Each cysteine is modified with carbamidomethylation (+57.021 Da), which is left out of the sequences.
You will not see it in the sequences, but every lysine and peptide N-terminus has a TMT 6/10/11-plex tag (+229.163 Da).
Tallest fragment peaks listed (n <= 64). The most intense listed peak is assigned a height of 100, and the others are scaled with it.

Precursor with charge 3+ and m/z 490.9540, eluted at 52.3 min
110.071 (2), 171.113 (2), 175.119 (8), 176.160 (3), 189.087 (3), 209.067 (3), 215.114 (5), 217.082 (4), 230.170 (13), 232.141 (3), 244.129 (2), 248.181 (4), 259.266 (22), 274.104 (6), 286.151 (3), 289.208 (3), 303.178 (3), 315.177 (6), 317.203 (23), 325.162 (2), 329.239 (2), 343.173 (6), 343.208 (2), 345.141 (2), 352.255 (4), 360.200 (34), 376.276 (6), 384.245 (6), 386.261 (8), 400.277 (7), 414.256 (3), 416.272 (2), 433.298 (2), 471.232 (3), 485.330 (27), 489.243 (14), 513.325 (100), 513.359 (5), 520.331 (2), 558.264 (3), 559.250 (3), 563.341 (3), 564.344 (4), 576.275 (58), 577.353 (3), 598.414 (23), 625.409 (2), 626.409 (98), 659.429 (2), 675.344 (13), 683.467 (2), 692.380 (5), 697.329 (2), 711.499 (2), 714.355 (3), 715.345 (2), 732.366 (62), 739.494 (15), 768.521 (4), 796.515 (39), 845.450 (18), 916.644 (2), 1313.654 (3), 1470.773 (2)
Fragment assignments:
- 175.119: y1 +R
- 232.141: y2 +G
- 303.178: y3 +A
- 360.200: y4 +G
- 489.243: y5 +E
- 576.275: y6 +S
- 675.344: y7 +V
- 732.366: y8 +G
- 845.450: y9 +L
- 317.203: b1 +S
- 414.256: b2 +P
- 513.325: b3 +V
- 626.409: b4 +I
- 739.494: b5 +L
- 796.515: b6 +G
- 215.114: y2-NH3
- 286.151: y3-NH3
- 343.173: y4-NH3
- 471.232: y5-H2O
- 558.264: y6-H2O
- 559.250: y6-NH3
- 714.355: y8-H2O
- 715.345: y8-NH3
- 289.208: a1
- 386.261: a2
- 485.330: a3
- 598.414: a4
- 711.499: a5
- 768.521: a6
- 171.113: LG internal
- 189.087: SE-CO internal
- 217.082: SE internal
- 244.129: GVS internal
- 274.104: SEG internal
- 345.141: SEGA internal
- 230.170: cleaved tag
Proposed peptide: SPVILGVSEGAGR (99%)
Modifications: only the fixed ones
Calculated mass: 1469.8405 Da
Precursor error: -0.2 ppm
Explained intensity: 85%
Bonds covered: 12 of 12
Source protein: Probable fructose-bisphosphate aldolase (fbaA, P13243)
Organism: Bacillus subtilis
Precursor neutral mass: 1469.840 Da
Residues the ladder does not order: none

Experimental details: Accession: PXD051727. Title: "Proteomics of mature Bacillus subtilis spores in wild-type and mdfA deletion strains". This one is from Bacillus subtilis PY79. Conditions of this sample: strain: PY79; material: mature spores; extract: high pH reversed-phase peptide fraction; fraction: 5. Protease for the digest: trypsin. Instrument | Orbitrap Fusion.